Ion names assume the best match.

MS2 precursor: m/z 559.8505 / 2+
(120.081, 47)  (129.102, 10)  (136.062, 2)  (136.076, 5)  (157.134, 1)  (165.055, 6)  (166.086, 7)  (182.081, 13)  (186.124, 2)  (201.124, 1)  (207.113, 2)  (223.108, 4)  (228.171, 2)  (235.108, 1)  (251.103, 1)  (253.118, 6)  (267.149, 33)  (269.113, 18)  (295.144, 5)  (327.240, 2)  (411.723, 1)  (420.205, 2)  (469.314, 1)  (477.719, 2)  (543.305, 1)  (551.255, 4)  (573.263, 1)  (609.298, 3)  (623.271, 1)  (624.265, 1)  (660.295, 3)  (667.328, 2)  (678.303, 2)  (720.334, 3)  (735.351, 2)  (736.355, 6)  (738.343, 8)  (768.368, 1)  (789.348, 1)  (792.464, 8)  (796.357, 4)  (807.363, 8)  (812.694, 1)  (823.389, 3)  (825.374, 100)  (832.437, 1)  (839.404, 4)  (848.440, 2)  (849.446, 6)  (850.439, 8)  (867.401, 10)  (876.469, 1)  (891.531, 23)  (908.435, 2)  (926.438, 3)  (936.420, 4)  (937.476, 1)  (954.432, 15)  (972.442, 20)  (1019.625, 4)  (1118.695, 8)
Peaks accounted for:
ion	m/z
y7	891.53
y1	182.08
y6	792.46
precursor	1118.70
Imm-Y	136.08
y8	1019.63
b2	228.17
b3	327.24
b8^2+	469.31
Likeliest peptide: VKVIDRILY, 0.90
Modified residues: none
Calculated monoisotopic mass: 1117.6859 Da
Explained intensity: 15%
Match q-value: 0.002
Protein match: Splicing factor 3B subunit 1 (SF3B1, O75533)
Taxon: Homo sapiens
Order taken from the database: I4-L8
Probably mixed in: FFSEREASF/2 at m/z 560.26, with y1 166.09, y2 253.12, b2 295.14, y5 609.30, y6 738.34, y7 825.37, b7 867.40, b8 954.43, y8 972.44

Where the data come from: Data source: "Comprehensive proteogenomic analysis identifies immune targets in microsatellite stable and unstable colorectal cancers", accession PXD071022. Organism of origin: Homo sapiens. Sample conditions: material: primary tumor tissue (colon); clinical group: colorectal adenocarcinoma; extract: HLA class I peptides (W6/32 immunoprecipitation). No protease step here; the peptides were measured undigested. Instrument = Orbitrap Ascend.